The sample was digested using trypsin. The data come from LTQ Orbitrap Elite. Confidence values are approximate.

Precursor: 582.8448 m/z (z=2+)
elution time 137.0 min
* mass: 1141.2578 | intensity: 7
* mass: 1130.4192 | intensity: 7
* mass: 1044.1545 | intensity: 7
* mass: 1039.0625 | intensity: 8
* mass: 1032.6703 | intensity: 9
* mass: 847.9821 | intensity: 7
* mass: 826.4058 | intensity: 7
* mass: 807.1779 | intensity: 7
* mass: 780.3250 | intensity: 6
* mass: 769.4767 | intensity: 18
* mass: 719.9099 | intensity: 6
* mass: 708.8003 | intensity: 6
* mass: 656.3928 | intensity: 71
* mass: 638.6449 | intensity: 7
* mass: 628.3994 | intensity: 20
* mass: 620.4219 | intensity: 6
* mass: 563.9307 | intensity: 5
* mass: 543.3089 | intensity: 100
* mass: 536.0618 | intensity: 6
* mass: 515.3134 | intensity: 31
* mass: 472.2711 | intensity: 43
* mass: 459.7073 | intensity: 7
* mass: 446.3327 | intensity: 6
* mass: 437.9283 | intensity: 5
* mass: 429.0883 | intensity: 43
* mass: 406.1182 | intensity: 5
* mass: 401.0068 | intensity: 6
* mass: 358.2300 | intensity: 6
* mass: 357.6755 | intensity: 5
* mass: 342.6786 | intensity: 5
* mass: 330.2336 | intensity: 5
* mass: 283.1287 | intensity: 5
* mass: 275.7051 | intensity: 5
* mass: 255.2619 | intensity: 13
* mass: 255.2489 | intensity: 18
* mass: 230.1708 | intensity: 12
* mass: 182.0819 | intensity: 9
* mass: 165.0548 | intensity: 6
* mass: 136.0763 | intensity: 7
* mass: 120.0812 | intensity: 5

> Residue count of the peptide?
Residues: 9.

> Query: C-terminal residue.
Tyrosine (Y).

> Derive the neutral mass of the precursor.
Result 1163.675 Da; calc: (m/z − 1.00728) × 2.

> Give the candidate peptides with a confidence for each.
(tmt)-GANAIIITY
Conf.: confident, 99%

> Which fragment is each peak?
543.3089: b_4, 656.3928: b_5, 472.2711: b_3, 515.3134: a_4, 628.3994: a_5, 769.4767: b_6, 230.1708: intact tag, 182.0819: y_1, 136.0763: imm. Y, 358.2300: b_2, 330.2336: a_2, 283.1287: y_2

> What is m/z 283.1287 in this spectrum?
Identity of m/z 283.1287: y_2 - the last 2 residues (TY), charge 1+.

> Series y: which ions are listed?
y1 and y2.